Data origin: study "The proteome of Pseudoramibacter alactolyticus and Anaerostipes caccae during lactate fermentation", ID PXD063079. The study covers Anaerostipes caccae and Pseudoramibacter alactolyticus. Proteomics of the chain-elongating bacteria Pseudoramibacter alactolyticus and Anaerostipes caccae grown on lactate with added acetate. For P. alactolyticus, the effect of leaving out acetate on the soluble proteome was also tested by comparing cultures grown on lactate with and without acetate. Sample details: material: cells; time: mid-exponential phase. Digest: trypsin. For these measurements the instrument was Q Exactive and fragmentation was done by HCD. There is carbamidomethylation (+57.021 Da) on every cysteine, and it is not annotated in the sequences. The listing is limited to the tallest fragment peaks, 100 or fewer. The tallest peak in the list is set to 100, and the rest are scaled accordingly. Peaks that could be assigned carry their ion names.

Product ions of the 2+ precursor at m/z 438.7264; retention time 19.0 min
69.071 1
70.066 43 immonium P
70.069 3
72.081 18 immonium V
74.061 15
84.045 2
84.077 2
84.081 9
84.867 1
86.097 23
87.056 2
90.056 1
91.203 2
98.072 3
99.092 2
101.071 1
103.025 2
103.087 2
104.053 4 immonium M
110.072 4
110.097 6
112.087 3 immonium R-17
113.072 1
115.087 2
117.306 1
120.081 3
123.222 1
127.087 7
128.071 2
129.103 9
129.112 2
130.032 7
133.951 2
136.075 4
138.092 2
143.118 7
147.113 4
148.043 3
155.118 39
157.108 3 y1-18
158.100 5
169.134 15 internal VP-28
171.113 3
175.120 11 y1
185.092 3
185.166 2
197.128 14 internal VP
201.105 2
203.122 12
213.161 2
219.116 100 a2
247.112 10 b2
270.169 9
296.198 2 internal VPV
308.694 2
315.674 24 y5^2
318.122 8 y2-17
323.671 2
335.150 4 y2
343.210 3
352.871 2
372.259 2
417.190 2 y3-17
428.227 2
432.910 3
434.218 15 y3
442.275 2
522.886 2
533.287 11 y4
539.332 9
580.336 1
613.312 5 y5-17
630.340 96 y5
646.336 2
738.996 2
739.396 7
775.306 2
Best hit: M[Oxidation]VPVVCR - 99%
Precursor error: +2.9 ppm
Intensity explained: 60%
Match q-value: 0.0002
Source protein: Large ribosomal subunit protein uL2 (rplB, B0MGU0)
Protein positions: 168-174